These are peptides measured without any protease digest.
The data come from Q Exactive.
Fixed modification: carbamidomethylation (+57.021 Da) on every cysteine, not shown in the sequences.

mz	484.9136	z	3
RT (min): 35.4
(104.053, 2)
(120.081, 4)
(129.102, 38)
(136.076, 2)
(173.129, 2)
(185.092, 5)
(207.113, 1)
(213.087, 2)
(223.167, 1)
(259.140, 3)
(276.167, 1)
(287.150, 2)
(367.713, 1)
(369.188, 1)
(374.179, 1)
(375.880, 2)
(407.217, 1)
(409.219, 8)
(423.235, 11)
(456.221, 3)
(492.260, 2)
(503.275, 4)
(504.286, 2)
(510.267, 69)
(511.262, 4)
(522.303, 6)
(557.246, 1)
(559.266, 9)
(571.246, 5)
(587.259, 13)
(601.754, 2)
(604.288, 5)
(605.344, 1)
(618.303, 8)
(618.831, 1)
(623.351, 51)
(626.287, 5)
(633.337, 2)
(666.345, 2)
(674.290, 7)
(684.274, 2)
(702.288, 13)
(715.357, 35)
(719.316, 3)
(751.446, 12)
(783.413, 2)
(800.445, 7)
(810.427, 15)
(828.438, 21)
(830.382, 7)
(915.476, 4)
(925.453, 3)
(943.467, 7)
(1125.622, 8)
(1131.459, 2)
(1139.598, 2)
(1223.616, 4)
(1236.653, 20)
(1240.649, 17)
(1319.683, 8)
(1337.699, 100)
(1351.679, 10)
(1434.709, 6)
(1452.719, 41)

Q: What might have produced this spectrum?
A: DPDRSMKLSFRT (0.99)

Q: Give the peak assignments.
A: 1337.699 y11, 510.267 y4, 623.351 y5, 1452.719 prec, 715.357 int. PDRSMK, 1240.649 y10, 702.288 b6, 587.259 int. PDRSM, 751.446 y6, 423.235 y3, 1319.683 y11-H2O, 1125.622 y9, 674.290 a6, 943.467 b8, 830.382 b7, 185.092 a2, 571.246 b5, 1223.616 y10-NH3, 915.476 a8, 120.081 Imm-F, 503.275 int. RSMK, 511.262 y4 M+1, 925.453 b8-H2O, 456.221 int. PDRS, 259.140 y2-NH3, 492.260 y4-H2O, 104.053 Imm-M, 375.880 y9 3+, 213.087 b2, 504.286 int. LSFR, 684.274 b6-H2O, 369.188 int. PDR, 367.713 y6-NH3 2+, 605.344 y5-H2O, 276.167 y2